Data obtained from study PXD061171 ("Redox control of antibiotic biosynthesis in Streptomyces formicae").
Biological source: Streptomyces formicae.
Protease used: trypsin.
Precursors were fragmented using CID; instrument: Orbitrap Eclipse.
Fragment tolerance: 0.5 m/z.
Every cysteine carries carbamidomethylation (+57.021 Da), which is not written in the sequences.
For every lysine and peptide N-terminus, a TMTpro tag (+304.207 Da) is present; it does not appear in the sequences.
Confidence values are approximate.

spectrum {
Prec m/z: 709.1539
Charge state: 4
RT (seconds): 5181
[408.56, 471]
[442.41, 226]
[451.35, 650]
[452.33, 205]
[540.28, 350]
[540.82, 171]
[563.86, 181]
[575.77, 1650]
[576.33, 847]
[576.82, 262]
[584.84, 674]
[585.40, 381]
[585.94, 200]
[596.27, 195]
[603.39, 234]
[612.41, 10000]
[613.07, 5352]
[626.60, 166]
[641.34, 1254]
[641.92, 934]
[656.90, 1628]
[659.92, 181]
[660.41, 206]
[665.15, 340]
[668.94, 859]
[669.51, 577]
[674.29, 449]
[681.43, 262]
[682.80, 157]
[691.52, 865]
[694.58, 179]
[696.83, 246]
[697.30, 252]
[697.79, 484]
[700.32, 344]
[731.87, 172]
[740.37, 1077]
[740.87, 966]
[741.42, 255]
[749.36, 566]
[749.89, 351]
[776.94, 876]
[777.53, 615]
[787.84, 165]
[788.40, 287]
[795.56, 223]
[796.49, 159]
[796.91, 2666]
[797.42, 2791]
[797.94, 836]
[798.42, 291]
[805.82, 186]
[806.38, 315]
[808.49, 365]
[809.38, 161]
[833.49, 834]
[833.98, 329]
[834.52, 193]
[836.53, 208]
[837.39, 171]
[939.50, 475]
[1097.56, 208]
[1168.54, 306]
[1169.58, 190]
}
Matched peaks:
mz,ion
451.35,y1
612.41,y5^2+
668.94,y6^2+
776.94,y8^2+
833.49,y9^2+
808.49,b4
939.50,b5
1097.56,b7
1168.54,b8
584.84,b8^2+
641.34,b9^2+
749.36,b11^2+
575.77,b8-H2O^2+
740.37,b11-H2O^2+
796.91,b12-H2O^2+
452.33,y1 isotope
809.38,b4 isotope
1169.58,b8 isotope
Call: NEFLMGTALESLPQDKK (0.99)
Modified residues: only the fixed ones
Molecular formula: C108[13C]21H212N24[15N]6O37S
Bonds covered: 8 of 16
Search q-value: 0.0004
From protein: Probable adenylyltransferase/sulfurtransferase MoeZ (KY5_5290, A0A291QFH4)
Position in protein: 329-345
Measured neutral mass: 2832.586 Da
Stretches of unproven order: N1-L4, G6-T7, E10-S11, P13-K16